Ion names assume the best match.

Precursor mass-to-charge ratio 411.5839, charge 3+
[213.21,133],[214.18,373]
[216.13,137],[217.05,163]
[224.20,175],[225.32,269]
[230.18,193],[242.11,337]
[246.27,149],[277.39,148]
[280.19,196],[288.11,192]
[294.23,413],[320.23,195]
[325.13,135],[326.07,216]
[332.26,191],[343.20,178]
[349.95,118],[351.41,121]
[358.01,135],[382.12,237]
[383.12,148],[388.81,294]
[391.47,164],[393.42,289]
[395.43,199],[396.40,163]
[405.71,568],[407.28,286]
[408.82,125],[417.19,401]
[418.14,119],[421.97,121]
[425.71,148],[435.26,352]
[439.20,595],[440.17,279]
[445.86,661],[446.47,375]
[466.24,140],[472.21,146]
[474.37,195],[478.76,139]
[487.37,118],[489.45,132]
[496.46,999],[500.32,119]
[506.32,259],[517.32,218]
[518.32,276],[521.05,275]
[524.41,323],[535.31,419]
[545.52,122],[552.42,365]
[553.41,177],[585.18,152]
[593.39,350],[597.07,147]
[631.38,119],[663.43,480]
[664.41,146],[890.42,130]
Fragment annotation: 294.23 [y2 +FK]; 407.28 [y3 +L]; 535.31 [y4 +Q]; 663.43 [y5 +K]; 332.26 [y5^2]; 388.81 [y6^2 +I]; 417.19 [y7^2 +G]; 445.86 [y8^2 +G]; 496.46 [y9^2 +T]; 242.11 [b2 +QL]; 343.20 [b3 +T]; 349.95 [b7^2]; 517.32 [y4-18]; 518.32 [y4-17]; 214.18 [a2]; 405.71 [precursor-18^3]; 664.41 [y5 isotope]
ID: QLTGGIKQLFK - 0.99
Chemical formula: C57H97N15O15
Calculated mass: 1231.7289 Da
Mass error: +0.8 ppm
Explained intensity: 41%
Cleavages seen: 8 of 10
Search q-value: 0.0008
From protein: Dihydrolipoyl dehydrogenase, mitochondrial (dld-1, O17953)
Measured neutral mass: 1231.730 Da

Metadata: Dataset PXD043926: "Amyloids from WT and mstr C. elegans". Derived from Caenorhabditis elegans. Protease for the digest: trypsin. Recorded with HCD fragmentation (instrument: Orbitrap Fusion Lumos). The fragment scans are low resolution (about ±0.5 m/z).